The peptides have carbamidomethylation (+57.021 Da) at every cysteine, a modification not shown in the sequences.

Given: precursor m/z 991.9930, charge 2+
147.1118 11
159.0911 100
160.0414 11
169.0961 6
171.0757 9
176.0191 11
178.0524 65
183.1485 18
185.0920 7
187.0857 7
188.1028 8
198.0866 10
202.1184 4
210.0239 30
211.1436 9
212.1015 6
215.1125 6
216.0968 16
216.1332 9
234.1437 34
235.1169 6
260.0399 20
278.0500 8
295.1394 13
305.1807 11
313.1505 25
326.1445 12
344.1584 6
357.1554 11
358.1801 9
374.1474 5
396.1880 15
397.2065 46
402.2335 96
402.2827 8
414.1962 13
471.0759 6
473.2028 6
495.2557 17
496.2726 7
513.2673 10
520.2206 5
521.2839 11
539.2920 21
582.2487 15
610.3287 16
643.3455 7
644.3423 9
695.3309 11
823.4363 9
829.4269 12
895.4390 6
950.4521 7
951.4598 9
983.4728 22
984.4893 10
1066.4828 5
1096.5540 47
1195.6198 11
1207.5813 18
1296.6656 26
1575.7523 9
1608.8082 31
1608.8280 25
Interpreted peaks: y1 +K at 147.11; y2 +S at 234.14; y3 +A at 305.18; y4 +P at 402.23; y5 +H at 539.29; y6 +A at 610.33; y8 +NV at 823.44; y9 +C at 983.47; y10 +I at 1096.55; y11 +V at 1195.62; y12 +T at 1296.67; y15 +PSQ at 1608.81; y2-H2O at 216.13; y5-H2O at 521.28; b2-H2O at 171.08; b3-H2O at 357.16; internal PA at 169.10; internal PS at 185.09; internal SQ-CO at 188.10; internal SQ-H2O at 198.09; internal SQ at 216.10; internal HP at 235.12; internal PSQ-H2O at 295.14; internal PSQ at 313.15; internal CNV at 374.15; internal PSQT at 414.20; internal PSQTV at 513.27; W immonium at 159.09
Putative peptide: STWPSQTVICNVAHPASK (very high)
Formula: C86H135N25O27S; Precursor mass error: +1.7 ppm; Matched intensity: 56%; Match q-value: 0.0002; Peptide ends: one end was not made by the enzyme; Order not shown by the fragments: S1-W3, P4-Q6, N11-V12

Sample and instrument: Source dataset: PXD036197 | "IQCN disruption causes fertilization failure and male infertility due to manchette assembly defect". Taxonomy: Mus musculus. Experimental condition: strain: C57BL/6J; material: testis; time: 8 weeks of age; extract: calmodulin immunoprecipitation eluate. Protease: trypsin. The measurements were made on Q Exactive HF. Peaks come from MaxQuant's processed lists, in which most multiply charged fragments are given as 1+.